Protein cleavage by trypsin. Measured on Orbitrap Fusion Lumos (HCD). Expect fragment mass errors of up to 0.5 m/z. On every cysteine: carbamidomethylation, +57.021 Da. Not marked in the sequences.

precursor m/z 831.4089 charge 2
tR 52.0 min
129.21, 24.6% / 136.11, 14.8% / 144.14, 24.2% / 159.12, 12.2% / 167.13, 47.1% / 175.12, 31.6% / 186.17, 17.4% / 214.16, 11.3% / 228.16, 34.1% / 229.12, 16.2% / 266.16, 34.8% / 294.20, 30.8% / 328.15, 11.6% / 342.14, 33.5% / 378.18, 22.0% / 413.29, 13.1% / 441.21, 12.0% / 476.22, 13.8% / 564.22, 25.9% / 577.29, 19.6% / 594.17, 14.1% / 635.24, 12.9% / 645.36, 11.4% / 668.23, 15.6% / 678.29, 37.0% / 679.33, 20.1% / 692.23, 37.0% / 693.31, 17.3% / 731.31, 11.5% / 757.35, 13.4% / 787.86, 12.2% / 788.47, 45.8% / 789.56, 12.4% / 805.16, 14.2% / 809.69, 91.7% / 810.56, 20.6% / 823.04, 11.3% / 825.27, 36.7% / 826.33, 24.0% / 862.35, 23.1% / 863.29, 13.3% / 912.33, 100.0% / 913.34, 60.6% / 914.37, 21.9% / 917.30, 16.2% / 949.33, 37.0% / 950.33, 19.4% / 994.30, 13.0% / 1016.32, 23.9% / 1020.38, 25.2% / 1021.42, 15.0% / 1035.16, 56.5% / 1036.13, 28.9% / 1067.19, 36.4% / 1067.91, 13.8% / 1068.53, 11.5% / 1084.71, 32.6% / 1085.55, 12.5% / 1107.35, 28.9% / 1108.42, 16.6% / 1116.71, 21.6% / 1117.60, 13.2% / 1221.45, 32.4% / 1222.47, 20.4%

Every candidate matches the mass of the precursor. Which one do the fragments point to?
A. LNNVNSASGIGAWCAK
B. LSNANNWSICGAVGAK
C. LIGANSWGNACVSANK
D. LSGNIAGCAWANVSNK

A
Matched b and y ions by option: 13 for A, 2 for B, 3 for C and 2 for D.

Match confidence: 0.99
Fragment matches: y3+ 378.18; y4+ 564.22; y5+ 635.24; y6+ 692.23; y8+ 862.35; y9+ 949.33; y10+ 1020.38; y11+ 1107.35; y12+ 1221.45; b2+ 228.16; b3+ 342.14; b4+ 441.21; imm. W 159.12; y6+ isotope 693.31; y8+ isotope 863.29; y9+ isotope 950.33; y10+ isotope 1021.42; y11+ isotope 1108.42; y12+ isotope 1222.47